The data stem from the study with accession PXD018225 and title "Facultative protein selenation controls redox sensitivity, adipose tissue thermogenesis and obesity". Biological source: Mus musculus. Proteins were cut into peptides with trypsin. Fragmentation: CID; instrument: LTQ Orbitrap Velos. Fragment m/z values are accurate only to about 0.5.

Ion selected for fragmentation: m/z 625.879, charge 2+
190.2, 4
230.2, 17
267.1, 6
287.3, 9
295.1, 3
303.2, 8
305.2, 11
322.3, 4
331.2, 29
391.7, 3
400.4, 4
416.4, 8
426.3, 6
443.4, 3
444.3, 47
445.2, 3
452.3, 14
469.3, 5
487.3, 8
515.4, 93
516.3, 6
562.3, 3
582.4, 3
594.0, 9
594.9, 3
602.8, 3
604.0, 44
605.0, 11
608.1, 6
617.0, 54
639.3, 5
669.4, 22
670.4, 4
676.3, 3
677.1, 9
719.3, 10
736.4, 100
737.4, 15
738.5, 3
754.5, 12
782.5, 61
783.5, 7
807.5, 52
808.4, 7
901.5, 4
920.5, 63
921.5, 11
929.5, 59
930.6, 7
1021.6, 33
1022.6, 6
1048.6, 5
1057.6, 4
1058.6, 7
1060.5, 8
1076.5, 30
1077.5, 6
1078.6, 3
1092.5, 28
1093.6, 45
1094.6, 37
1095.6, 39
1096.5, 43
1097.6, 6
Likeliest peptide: [+229.1629]-TLAPGLFFR
Confidence: secure, 99%
Formula: C58[13C]4H96N13[15N]O13 | Share of listed intensity explained: 65% | Organism: Mus musculus | Neutral mass: 1249.743 Da
Peaks accounted for: 736.4 y6 | 515.4 b3 | 920.5 y8 | 782.5 b6 | 929.5 b7 | 617.0 prec-H2O++ | 807.5 y7 | 444.3 b2 | 1076.5 b8 | 331.2 b1 | 669.4 b5 | 737.4 y6 iso1 | 452.3 y3-NH3 | 305.2 y2-NH3 | 921.5 y8 iso1 | 719.3 y6-NH3 | 487.3 a3 | 416.4 a2 | 303.2 a1 | 783.5 b6 iso1 | 808.4 y7 iso1 | 1058.6 b8-H2O | 930.6 b7 iso1 | 1077.5 b8 iso1 | 516.3 b3 iso1 | 426.3 b2-H2O | 469.3 y3 | 639.3 y5 | 901.5 a7 | 670.4 b5 iso1 | 322.3 y2 | 445.2 b2 iso1 | 582.4 y4